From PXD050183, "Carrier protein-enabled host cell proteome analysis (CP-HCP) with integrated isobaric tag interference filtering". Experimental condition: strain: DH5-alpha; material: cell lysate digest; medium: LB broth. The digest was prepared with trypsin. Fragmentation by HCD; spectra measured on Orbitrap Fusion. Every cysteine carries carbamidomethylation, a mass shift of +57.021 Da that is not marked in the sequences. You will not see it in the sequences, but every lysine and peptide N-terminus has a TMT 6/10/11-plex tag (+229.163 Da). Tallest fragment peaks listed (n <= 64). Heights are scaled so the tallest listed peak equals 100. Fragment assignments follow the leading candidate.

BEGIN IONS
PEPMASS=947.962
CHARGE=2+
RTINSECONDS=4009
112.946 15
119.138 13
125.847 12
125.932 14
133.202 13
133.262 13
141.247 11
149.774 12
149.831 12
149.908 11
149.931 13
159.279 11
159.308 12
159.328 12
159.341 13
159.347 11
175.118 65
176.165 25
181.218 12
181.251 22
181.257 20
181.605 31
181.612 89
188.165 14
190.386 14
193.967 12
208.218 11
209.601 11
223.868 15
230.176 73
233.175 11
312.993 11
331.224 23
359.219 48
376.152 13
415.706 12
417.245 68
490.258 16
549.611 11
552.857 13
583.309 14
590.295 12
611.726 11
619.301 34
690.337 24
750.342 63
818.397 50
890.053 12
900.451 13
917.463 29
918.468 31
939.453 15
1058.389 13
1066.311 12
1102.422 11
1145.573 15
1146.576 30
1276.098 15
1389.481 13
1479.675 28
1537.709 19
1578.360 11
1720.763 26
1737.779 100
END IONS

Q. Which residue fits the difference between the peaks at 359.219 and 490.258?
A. The gap comes to 131.039. The residue that fits is methionine (M), residue mass 131.040.

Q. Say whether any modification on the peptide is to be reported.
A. No.

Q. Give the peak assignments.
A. y1 = 175.118, y3 = 417.245, y6 = 750.342, b1 = 359.219, b2 = 490.258, b3 = 619.301, b4 = 690.337, b5 = 818.397, b6 = 917.463, b8 = 1145.573, b13 = 1720.763, b6-NH3 = 900.451, a1 = 331.224, precursor-NH3^2 = 939.453, b6 13C = 918.468

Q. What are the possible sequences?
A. EMEAQVLDSMDLER
ID confidence: firm, 99%
Other contenders: none close

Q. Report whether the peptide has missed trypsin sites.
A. The peptide contains none.

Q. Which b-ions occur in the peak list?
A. b1, b2, b3, b4, b5, b6, b8 and b13.

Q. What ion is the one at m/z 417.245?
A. The ion y3 accounts for m/z 417.245: the last 3 residues (LER), charge 1+.